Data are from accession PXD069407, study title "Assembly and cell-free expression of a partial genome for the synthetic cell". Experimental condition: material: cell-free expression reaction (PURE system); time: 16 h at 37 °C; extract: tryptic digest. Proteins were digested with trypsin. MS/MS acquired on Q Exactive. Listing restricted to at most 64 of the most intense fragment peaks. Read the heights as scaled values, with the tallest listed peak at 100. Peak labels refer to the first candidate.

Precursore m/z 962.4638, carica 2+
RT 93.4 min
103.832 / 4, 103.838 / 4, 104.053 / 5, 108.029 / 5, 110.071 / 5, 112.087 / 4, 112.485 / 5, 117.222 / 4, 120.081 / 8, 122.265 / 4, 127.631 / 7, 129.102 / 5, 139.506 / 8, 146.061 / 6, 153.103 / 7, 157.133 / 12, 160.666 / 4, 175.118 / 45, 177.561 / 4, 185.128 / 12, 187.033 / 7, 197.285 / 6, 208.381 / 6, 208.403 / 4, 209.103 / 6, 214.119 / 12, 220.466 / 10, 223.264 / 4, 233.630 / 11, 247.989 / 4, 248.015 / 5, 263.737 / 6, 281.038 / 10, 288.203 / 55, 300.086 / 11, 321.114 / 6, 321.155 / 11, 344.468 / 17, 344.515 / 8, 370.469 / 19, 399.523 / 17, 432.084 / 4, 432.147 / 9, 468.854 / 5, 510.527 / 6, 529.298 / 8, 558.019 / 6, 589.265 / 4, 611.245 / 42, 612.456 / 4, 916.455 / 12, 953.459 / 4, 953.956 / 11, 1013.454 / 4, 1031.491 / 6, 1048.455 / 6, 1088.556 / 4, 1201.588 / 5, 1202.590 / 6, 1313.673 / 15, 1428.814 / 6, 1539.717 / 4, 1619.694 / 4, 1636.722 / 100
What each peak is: no assignments
Call: unassigned
Precursor neutral mass: 1922.913 Da